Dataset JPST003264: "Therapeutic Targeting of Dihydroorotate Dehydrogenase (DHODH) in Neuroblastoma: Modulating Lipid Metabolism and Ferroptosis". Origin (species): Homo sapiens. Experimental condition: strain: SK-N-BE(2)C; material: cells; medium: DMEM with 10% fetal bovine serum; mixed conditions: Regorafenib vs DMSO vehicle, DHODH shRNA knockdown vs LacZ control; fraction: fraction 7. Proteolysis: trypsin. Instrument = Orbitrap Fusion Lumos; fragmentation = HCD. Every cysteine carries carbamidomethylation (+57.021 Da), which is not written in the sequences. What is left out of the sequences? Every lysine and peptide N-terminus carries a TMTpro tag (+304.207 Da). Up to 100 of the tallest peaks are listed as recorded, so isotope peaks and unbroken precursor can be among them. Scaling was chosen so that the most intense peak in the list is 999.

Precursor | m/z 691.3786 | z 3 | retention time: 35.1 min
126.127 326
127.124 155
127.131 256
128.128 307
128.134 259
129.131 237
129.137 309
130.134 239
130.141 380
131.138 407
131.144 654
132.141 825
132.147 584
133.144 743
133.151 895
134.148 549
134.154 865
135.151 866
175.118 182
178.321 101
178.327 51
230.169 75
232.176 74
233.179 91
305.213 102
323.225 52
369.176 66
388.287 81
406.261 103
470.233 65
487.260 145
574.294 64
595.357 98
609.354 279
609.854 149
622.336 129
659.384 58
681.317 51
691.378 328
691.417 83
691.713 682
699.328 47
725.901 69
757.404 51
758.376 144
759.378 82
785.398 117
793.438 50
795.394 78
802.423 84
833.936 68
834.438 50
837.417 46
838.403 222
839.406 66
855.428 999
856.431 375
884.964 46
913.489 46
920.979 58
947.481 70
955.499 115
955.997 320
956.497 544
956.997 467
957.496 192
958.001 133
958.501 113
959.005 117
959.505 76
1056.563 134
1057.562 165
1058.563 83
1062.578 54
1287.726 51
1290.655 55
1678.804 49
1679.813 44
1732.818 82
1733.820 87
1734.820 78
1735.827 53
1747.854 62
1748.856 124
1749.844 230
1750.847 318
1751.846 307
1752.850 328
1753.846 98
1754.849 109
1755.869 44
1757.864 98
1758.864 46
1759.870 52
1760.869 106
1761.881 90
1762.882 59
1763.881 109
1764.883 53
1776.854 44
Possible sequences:
1. TSEYKPPSSPSQR, probability 99%
Mods: only the fixed ones
Theoretical neutral mass: 2071.1195 Da
Precursor error: -2.7 ppm
Cleavages seen: 8 of 12
From protein: Kinesin-like protein KIF26B (KIF26B, Q2KJY2)
Protein positions: 1076-1088
Stretches of unproven order: S2-E3, P7-S8, P10-Q12
Matched peaks: 126.127 -> reporter ion, 127.124 -> reporter ion, 127.131 -> reporter ion, 128.128 -> reporter ion, 128.134 -> reporter ion, 129.131 -> reporter ion, 129.137 -> reporter ion, 130.134 -> reporter ion, 130.141 -> reporter ion, 131.138 -> reporter ion, 131.144 -> reporter ion, 132.141 -> reporter ion, 132.147 -> reporter ion, 133.144 -> reporter ion, 133.151 -> reporter ion, 134.148 -> reporter ion, 134.154 -> reporter ion, 135.151 -> reporter ion, 175.118 -> y1+, 305.213 -> cleaved tag, 369.176 -> int. PPSS, 406.261 -> b1+, 470.233 -> y4-NH3+, 487.260 -> y4+, 574.294 -> y5+, 609.354 -> b5++, 609.854 -> b5++ isotope, 622.336 -> b3+, 691.378 -> p+++, 691.713 -> p+++ isotope, 725.901 -> y10++, 757.404 -> a4+, 758.376 -> y7+, 759.378 -> y7+ isotope, 785.398 -> b4+, 793.438 -> b9++, 833.936 -> y12++, 834.438 -> y12++ isotope, 837.417 -> y8-H2O+, 838.403 -> y8-NH3+, 839.406 -> y8-NH3+ isotope, 855.428 -> y8+, 856.431 -> y8+ isotope, 1287.726 -> y9+